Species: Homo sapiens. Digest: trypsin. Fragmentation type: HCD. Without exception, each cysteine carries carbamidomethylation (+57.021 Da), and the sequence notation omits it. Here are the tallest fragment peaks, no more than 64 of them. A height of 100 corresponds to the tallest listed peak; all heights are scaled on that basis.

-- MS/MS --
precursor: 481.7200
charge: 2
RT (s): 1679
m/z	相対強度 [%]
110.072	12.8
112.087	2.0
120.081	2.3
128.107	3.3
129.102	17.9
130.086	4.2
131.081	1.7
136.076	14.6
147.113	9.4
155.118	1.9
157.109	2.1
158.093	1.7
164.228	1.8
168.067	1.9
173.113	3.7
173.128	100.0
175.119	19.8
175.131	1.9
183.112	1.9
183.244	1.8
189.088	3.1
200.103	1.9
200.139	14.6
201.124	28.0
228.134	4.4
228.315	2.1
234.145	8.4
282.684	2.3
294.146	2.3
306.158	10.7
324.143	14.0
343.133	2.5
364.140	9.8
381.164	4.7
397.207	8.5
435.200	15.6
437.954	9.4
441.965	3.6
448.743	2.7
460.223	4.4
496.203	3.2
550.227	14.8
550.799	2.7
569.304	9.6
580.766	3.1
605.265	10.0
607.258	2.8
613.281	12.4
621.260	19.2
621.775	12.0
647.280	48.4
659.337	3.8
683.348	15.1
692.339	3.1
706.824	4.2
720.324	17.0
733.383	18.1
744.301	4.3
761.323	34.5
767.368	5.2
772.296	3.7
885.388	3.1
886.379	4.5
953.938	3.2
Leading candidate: SLNPDEMR selected as M+1
Confidence: probable
Intensity explained: 52% | Backbone bonds with an ion: 6 of 7 | Protein match: Importin subunit alpha-5 (KPNA1, P52294) | Protein positions: 18-25 | Protein's organism: Homo sapiens | Neutral mass: 961.425 Da (M+1 peak) | Order taken from the database: S1-L2
Matched peaks: 112.087 is imm R-NH3; 157.109 is y1-H2O; 158.093 is y1-NH3; 173.128 is a2; 175.119 is y1; 183.112 is b2-H2O; 200.139 is int(LN-CO); 201.124 is b2; 228.134 is int(LN); 306.158 is y2; 324.143 is y5++; 381.164 is y6++; 435.200 is y3; 550.227 is y4; 647.280 is y5; 744.301 is y6-NH3; 761.323 is y6